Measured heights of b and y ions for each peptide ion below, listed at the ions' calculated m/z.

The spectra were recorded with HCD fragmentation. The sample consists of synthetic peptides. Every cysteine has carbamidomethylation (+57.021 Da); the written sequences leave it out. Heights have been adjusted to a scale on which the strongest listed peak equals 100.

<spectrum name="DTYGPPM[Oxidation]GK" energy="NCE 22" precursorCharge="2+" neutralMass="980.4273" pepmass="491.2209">
<mz>204.134 217.082 273.141 380.145 383.184 433.707 437.167 448.222 545.275 602.297 765.360 778.308</mz>
<rel_int>5 35 9 7 73 4 21 4 60 100 57 3</rel_int>
<label>"y2" "b2" "y5 2+" "b3" "y7 2+" "y8 2+" "b4" "y4" "y5" "y6" "y7" "b7"</label>
</spectrum>

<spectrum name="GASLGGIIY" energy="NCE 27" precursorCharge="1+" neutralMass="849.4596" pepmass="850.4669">
<mz>216.098 295.165 329.182 386.203 408.249 443.225 465.271 522.292 556.309 635.376 669.393 722.408</mz>
<rel_int>4 19 6 6 3 29 3 5 100 6 46 5</rel_int>
<label>"b3" "y2" "b4" "b5" "y3" "b6" "y4" "y5" "b7" "y6" "b8" "y7"</label>
</spectrum>

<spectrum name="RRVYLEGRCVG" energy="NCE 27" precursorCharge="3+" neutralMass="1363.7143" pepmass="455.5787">
<mz>157.108 175.108 206.643 288.174 335.138 339.155 344.716 395.697 409.238 437.748 515.799 548.261 677.304 790.388 953.451 1052.519</mz>
<rel_int>20 14 11 19 9 4 14 4 63 10 37 100 86 24 7 7</rel_int>
<label>"b2 2+" "y2" "b3 2+" "b4 2+" "y3" "y6 2+" "b5 2+" "y7 2+" "b6 2+" "b7 2+" "b8 2+" "y5" "y6" "y7" "y8" "y9"</label>
</spectrum>

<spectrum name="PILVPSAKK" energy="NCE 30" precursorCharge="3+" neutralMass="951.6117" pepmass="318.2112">
<mz>147.113 211.144 265.668 275.208 324.228 346.245 423.297 433.277 530.330 629.398 742.482</mz>
<rel_int>14 100 24 23 91 18 20 48 59 9 4</rel_int>
<label>"y1" "b2" "y5 2+" "y2" "b3" "y3" "b4" "y4" "y5" "y6" "y7"</label>
</spectrum>

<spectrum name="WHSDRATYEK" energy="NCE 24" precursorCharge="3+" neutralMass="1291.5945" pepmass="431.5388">
<mz>147.113 276.155 324.146 341.656 384.206 427.699 485.235 509.230 553.765 573.752 611.304</mz>
<rel_int>17 1 28 1 5 4 83 6 100 21 1</rel_int>
<label>"y1" "y2" "b2" "b5 2+" "y6 2+" "b7 2+" "y8 2+" "b8 2+" "y9 2+" "b9 2+" "y5"</label>
</spectrum>

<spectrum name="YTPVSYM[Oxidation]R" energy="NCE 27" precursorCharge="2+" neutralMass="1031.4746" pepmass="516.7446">
<mz>265.118 384.689 435.213 485.218 572.250 671.318 768.371</mz>
<rel_int>14 100 4 2 22 6 38</rel_int>
<label>"b2" "y6 2+" "y7 2+" "y3" "y4" "y5" "y6"</label>
</spectrum>

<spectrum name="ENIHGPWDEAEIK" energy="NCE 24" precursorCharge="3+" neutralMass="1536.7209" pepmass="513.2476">
<mz>147.113 230.642 244.093 260.197 295.163 352.677 389.239 417.698 460.277 475.212 494.236 522.753 539.733 551.257 589.319 591.283 647.825 704.346 704.846 834.389 890.425 949.416 1044.500</mz>
<rel_int>14 1 4 25 1 11 11 3 54 3 7 4 3 3 57 13 16 100 11 1 11 1 4</rel_int>
<label>"y1" "y4 2+" "b2" "y2" "y5 2+" "y6 2+" "y3" "b7 2+" "y4" "b8 2+" "b4" "y9 2+" "b9 2+" "b5" "y5" "y10 2+" "y11 2+" "y6" "y12 2+" "b7" "y7" "b8" "y9"</label>
</spectrum>

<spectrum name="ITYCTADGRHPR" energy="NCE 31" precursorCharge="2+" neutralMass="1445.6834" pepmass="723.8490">
<mz>175.119 215.139 272.172 409.231 455.236 535.251 538.233 616.783 622.353 667.307 825.345 909.465 1038.467 1175.526 1272.579</mz>
<rel_int>13 13 38 29 5 11 6 23 100 24 26 4 25 22 6</rel_int>
<label>"y1" "b2" "y2" "y3" "y8 2+" "y9 2+" "b4" "y10 2+" "y5" "y11 2+" "b7" "y8" "b9" "b10" "b11"</label>
</spectrum>

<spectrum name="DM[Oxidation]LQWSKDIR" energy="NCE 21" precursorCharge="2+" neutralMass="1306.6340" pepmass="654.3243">
<mz>175.119 263.070 288.203 376.154 403.230 504.212 523.293 531.325 596.811 618.357 690.292 777.324 804.436 905.419 932.495 1020.445 1045.579 1133.530</mz>
<rel_int>3 8 100 5 3 4 7 2 21 7 3 1 11 1 6 65 3 2</rel_int>
<label>"y1" "b2" "y2" "b3" "y3" "b4" "y8 2+" "y4" "y9 2+" "y5" "b5" "b6" "y6" "b7" "y7" "b8" "y8" "b9"</label>
</spectrum>

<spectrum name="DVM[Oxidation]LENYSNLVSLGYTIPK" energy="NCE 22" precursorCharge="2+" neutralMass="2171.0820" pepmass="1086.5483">
<mz>147.113 244.166 357.250 362.138 458.297 475.222 604.265 621.361 678.382 718.308 791.466 849.441 878.498 881.371 968.403 977.567 979.501 1090.651 1195.530 1204.694 1291.726 1294.598 1381.630 1454.789 1494.714 1551.736 1568.832 1697.875 1714.799 1810.958 1815.847 1928.931</mz>
<rel_int>1 100 18 34 18 16 23 10 49 9 12 1 67 30 5 29 9 10 23 13 40 27 2 18 8 4 26 14 4 6 2 6</rel_int>
<label>"y1" "y2" "y3" "b3" "y4" "b4" "b5" "y5" "y6" "b6" "y7" "y15 2+" "y8" "b7" "b8" "y9" "y17 2+" "y10" "b10" "y11" "y12" "b11" "b12" "y13" "b13" "b14" "y14" "y15" "b15" "y16" "b16" "b17"</label>
</spectrum>

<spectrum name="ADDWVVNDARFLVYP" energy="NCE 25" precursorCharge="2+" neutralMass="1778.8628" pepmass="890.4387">
<mz>116.071 279.134 302.098 378.202 488.178 571.765 587.246 645.299 686.314 701.841 751.375 794.456 832.907 865.493 980.520 1094.563 1142.522 1193.631 1289.591 1292.700 1402.675 1501.743 1664.807</mz>
<rel_int>31 100 5 2 11 22 15 40 5 39 21 2 6 6 4 12 8 19 11 6 15 58 9</rel_int>
<label>"y1" "y2" "b3" "y3" "b4" "b10 2+" "b5" "b11 2+" "b6" "b12 2+" "b13 2+" "y6" "b14 2+" "y7" "y8" "y9" "b10" "y10" "b11" "y11" "b12" "b13" "b14"</label>
</spectrum>